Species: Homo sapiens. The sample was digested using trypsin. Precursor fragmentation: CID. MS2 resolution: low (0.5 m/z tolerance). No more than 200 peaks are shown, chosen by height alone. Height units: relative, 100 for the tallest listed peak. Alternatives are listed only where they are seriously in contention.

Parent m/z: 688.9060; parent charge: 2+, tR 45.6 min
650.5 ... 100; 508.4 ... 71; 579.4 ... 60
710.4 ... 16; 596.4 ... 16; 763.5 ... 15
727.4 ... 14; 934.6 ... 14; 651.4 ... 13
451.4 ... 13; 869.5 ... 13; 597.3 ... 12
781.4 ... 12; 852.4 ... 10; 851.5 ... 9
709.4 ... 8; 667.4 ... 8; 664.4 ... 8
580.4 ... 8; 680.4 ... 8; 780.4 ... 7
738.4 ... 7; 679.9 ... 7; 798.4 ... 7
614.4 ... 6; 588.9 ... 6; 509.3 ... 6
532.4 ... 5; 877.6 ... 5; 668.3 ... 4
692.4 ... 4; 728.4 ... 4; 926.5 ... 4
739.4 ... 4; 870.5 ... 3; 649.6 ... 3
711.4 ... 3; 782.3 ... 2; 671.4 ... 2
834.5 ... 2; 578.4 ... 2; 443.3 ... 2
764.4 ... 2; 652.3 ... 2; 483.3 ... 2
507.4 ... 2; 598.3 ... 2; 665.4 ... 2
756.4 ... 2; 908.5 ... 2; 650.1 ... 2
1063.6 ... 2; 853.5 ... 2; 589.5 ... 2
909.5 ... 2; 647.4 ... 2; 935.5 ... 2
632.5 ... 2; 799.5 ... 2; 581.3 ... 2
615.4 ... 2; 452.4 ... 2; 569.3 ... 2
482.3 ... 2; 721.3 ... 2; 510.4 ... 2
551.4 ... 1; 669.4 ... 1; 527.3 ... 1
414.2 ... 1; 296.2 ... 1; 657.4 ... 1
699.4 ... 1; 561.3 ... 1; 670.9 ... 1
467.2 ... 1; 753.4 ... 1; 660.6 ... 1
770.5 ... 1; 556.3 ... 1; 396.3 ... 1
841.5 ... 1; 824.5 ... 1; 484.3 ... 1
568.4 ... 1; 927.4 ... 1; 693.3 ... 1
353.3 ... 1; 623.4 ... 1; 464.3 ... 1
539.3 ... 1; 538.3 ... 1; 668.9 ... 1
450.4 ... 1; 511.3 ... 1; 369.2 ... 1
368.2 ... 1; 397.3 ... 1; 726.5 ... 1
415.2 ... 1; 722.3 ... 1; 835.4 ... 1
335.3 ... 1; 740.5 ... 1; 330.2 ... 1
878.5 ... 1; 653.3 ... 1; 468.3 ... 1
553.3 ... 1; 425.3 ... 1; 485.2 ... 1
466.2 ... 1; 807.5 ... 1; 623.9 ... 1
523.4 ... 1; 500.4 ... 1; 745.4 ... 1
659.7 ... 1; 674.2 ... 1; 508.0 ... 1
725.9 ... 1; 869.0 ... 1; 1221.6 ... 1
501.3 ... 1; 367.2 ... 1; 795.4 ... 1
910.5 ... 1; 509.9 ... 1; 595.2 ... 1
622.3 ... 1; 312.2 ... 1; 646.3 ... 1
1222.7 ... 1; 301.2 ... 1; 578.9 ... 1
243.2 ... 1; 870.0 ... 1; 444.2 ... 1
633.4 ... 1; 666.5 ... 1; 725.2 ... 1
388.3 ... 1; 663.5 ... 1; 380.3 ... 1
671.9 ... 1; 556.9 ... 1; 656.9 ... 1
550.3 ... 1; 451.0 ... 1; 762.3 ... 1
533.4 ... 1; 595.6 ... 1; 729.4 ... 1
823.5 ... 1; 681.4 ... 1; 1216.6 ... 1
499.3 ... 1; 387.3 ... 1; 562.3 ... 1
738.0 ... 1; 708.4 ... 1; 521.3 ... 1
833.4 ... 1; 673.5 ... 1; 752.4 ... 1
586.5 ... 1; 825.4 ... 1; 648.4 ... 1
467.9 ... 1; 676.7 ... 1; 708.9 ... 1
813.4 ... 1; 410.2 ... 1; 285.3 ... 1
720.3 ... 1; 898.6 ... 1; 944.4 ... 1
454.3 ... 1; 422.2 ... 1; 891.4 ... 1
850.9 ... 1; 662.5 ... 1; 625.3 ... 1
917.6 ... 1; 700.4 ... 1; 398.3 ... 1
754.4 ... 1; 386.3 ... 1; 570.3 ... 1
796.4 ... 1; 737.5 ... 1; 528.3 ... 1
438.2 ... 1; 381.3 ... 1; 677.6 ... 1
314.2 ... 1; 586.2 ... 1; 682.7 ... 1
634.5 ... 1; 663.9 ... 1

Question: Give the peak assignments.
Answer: y1 +K[TMTpro] at 451.4; y2 +G at 508.4; y3 +A at 579.4; y4 +A at 650.5; y5 +I at 763.5; y6 +N at 877.6; y7 +G at 934.6; y8^2 +E at 532.4; y9^2 +I at 588.9; b4 at 443.3; b6 +GN at 614.4; b7 +I at 727.4; b8 +A at 798.4; b9 +A at 869.5; b10 +G at 926.5; b6-18 at 596.4; b7-18 at 709.4; b7-17 at 710.4; b8-18 at 780.4; b8-17 at 781.4; b9-18 at 851.5; b9-17 at 852.4; b10-18 at 908.5; precursor-18^2 at 679.9; b4+i at 444.2; y1+i at 452.4; y2+i at 509.3; y3+i at 580.4; b6+i at 615.4; y4+i at 651.4; b7-17+i at 711.4; b7+i at 728.4; y5+i at 764.4; b8-17+i at 782.3; b8+i at 799.5; b9-17+i at 853.5; y6+i at 878.5; b10+i at 927.4; y7+i at 935.5

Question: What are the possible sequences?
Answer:
- ISIEGNIAAGK[TMTpro] (prob. 99%)